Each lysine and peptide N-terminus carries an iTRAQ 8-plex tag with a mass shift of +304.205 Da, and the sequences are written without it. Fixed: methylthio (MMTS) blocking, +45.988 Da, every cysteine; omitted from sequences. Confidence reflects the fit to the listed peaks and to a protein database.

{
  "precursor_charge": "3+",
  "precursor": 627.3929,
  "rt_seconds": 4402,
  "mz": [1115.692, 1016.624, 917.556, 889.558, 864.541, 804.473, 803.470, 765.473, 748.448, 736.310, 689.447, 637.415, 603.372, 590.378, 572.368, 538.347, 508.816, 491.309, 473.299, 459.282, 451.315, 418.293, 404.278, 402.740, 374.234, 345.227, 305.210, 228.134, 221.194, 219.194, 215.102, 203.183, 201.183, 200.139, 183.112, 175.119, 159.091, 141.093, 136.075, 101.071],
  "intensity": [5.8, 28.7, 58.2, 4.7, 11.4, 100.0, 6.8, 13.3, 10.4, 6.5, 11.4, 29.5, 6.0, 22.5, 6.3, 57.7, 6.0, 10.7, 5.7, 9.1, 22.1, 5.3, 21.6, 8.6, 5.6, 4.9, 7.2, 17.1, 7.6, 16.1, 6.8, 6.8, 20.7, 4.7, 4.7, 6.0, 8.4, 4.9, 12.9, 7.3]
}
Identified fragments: 101.071: Q immonium, 200.139: int. VQ-CO, 215.102: int. VD, 228.134: int. VQ, 305.210: whole tag, 374.234: y4-H2O++, 404.278: b1, 451.315: y1, 473.299: b2-H2O, 491.309: b2, 538.347: y2, 572.368: b3-H2O, 590.378: b3, 637.415: y3, 689.447: b4, 748.448: y4-NH3, 765.473: y4, 804.473: b5, 864.541: y5, 889.558: a6, 917.556: b6, 1016.624: b7, 1115.692: b8
Suggested sequence: VSVVDLVVQVSK, probability 99%
Mods: only the fixed ones
Molecular formula: C71[13C]14H150N20[15N]2O24
Mass error: -1.9 ppm
Cleavages seen: 11 of 11
Observed mass: 1879.157 Da
Specificity: one end was not made by the enzyme

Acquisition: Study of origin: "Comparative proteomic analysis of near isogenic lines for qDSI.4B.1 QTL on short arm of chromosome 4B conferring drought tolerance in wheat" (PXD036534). Taxon: Triticum aestivum. Experimental condition: strain: near-isogenic line pair qDSI.4B.1-8; material: flag leaf; time: 7 days after anthesis; fraction: 8. Proteins were digested with trypsin. MS instrument: Q Exactive HF.